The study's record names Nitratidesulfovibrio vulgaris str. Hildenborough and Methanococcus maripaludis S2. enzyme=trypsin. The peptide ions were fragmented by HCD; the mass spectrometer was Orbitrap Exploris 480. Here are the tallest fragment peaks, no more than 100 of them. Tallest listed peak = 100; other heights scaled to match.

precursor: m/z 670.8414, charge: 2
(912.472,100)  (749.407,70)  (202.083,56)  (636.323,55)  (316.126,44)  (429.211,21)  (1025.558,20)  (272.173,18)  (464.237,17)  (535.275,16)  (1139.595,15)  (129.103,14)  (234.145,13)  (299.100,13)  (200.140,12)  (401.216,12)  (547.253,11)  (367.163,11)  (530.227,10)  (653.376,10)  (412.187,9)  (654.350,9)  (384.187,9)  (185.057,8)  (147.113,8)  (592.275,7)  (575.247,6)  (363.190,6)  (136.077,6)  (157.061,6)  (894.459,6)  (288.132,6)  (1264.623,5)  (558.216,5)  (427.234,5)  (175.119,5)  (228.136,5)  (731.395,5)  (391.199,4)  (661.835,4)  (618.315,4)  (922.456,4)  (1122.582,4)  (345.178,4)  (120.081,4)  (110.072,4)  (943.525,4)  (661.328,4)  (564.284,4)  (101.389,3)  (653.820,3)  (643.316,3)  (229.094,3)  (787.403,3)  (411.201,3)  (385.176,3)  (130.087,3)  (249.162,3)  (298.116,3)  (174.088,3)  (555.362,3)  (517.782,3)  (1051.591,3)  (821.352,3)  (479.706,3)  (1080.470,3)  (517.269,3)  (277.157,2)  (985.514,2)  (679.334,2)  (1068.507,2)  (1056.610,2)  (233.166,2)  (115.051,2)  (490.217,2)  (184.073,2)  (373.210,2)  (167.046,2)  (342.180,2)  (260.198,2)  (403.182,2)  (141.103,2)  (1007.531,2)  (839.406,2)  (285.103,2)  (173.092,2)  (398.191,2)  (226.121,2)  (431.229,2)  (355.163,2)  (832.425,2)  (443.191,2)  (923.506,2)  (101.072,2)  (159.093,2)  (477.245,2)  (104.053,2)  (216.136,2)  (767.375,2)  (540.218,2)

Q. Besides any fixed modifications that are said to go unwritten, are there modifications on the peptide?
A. None to report.

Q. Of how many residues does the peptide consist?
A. Residue count: 12.

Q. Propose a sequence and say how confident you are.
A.
1. SNNLYITATESK - 99%

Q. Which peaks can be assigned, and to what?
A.
912.472 → y8
749.407 → y7
202.083 → b2
636.323 → y6
316.126 → b3
429.211 → b4
1025.558 → y9
464.237 → y4
535.275 → y5
1139.595 → y10
129.103 → y1-H2O
234.145 → y2
299.100 → b3-NH3
200.140 → internal NL-CO
401.216 → a4
412.187 → b4-NH3
185.057 → b2-NH3
147.113 → y1
592.275 → b5
575.247 → b5-NH3
363.190 → y3
136.077 → Y immonium
894.459 → y8-H2O
288.132 → a3
228.136 → internal NL
731.395 → y7-H2O
391.199 → internal NLY
661.835 → precursor-H2O^2
618.315 → y6-H2O
1122.582 → y10-NH3
345.178 → y3-H2O
564.284 → a5
229.094 → internal NN
411.201 → b4-H2O
130.087 → y1-NH3
249.162 → internal LY-CO
298.116 → b3-H2O
174.088 → a2
517.269 → y5-H2O
277.157 → internal LY
184.073 → b2-H2O
342.180 → internal NNL
403.182 → internal TATE
173.092 → internal TA
216.136 → y2-H2O
Further peaks fit a co-eluting peptide: RITLAPVGDAGHGGDDGSWK, 3+, precursor 670.34. Ions: y4 477.245, b5 555.362, y8 821.352, b11 1051.591